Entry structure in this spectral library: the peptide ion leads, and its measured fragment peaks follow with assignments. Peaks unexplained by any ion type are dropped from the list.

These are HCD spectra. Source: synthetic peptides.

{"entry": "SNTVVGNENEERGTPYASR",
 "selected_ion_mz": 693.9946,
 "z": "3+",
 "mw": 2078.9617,
 "ms2": [[129.102, 25, "internal VG-CO"], [157.097, 7, "internal VG"], [173.128, 11, "internal TV-CO"], [175.119, 19, "y1"], [185.056, 13, "b2-NH3"], [198.088, 6, "internal NT-H2O"], [201.123, 6, "internal TV"], [202.082, 36, "b2"], [216.098, 39, "internal NT"], [285.119, 46, "b3-H2O"], [303.130, 23, "b3"], [339.166, 8, "y6-NH3(2+)"], [384.188, 13, "b4-H2O"], [454.240, 9, "y8(2+)"], [518.762, 14, "y9(2+)"], [593.304, 20, "y5"], [640.306, 16, "y11(2+)"], [751.375, 13, "y7"], [761.855, 12, "y13(2+)"], [781.351, 5, "y14-H2O(2+)"], [781.849, 8, "y14-NH3(2+)"], [790.359, 83, "y14(2+)"], [830.886, 8, "y15-H2O(2+)"], [839.893, 100, "y15(2+)"], [889.429, 25, "y16(2+)"], [890.449, 6, "y8-NH3"], [939.956, 15, "y17(2+)"]]}
Confidence: very high

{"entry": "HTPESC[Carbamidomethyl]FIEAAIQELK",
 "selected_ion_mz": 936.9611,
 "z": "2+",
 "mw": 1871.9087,
 "ms2": [[110.071, 6, "Imm-H"], [129.102, 2, "y1-H2O"], [147.113, 2, "y1"], [211.119, 5, "a2"], [239.114, 74, "b2"], [258.108, 2, "internal QE"], [260.196, 6, "y2"], [371.193, 2, "internal IQE"], [389.239, 2, "y3"], [517.299, 6, "y4"], [586.756, 2, "b10(2+)"], [622.271, 2, "b11(2+)"], [622.773, 3, "b11(2+) 13C"], [630.379, 3, "y5"], [678.817, 2, "b12(2+)"], [701.419, 2, "y6"], [772.458, 3, "y7"], [807.365, 4, "b14(2+)"], [817.906, 20, "y14(2+)"], [818.409, 22, "y14(2+) 13C"], [859.340, 2, "b7"], [868.432, 12, "y15(2+)"], [868.933, 16, "y15(2+) 13C"], [901.496, 5, "y8"], [927.956, 100, "p-H2O(2+)"], [972.428, 2, "b8"], [1014.584, 2, "y9"], [1101.465, 2, "b9"], [1161.654, 2, "y10"], [1172.500, 2, "b10"], [1243.539, 3, "b11"], [1321.678, 2, "y11"], [1338.622, 2, "b12-H2O"], [1356.622, 5, "b12"], [1408.718, 3, "y12"], [1409.714, 3, "y12 13C"], [1484.687, 2, "b13"], [1613.733, 2, "b14"], [1634.807, 54, "y14"], [1735.849, 1, "y15"], [1736.849, 2, "y15 13C"]]}
Confidence: very high

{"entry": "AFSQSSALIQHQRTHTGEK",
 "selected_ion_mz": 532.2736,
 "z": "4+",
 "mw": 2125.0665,
 "ms2": [[110.071, 4, "Imm-H"], [120.081, 41, "Imm-F"], [129.102, 15, "y1-H2O"], [147.113, 6, "y1"], [191.118, 67, "a2"], [216.098, 30, "internal SQ"], [219.113, 25, "b2"], [303.131, 5, "internal SQS"], [478.749, 5, "y8(2+)"], [483.261, 5, "y12(3+)"], [514.516, 8, "y18(4+)"], [514.764, 6, "y18(4+) 13C"], [527.770, 33, "p-H2O(4+)"], [528.020, 29, "p-NH3(4+)"], [535.952, 10, "y14(3+)"], [547.279, 7, "y9(2+)"], [564.964, 28, "b15(3+)"], [602.802, 6, "y10-NH3(2+)"], [607.649, 7, "y16(3+)"], [611.305, 19, "y10(2+)"], [636.661, 47, "y17(3+)"], [667.850, 25, "y11(2+)"], [724.398, 18, "y12(2+)"], [759.913, 13, "y13(2+)"], [803.430, 28, "y14(2+)"], [837.934, 6, "b15-H2O(2+)"], [846.943, 100, "b15(2+)"]]}
Confidence: very high

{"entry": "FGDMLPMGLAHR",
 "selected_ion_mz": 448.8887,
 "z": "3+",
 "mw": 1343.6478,
 "ms2": [[104.053, 8, "Imm-M"], [110.071, 9, "Imm-H"], [120.081, 100, "Imm-F"], [175.119, 19, "y1"], [177.101, 13, "a2"], [205.097, 15, "b2"], [247.074, 11, "internal DM"], [304.095, 19, "internal GDM"], [312.178, 10, "y2"], [320.124, 13, "b3"], [383.215, 20, "y3"], [391.209, 64, "y7(2+)"], [417.178, 7, "internal GDML"], [451.165, 5, "b4"], [496.298, 6, "y4"], [536.253, 8, "a5"], [553.319, 46, "y5"], [564.247, 14, "b5"], [599.295, 19, "y11(2+)"], [684.359, 20, "y6"], [781.412, 74, "y7"]]}
Confidence: very high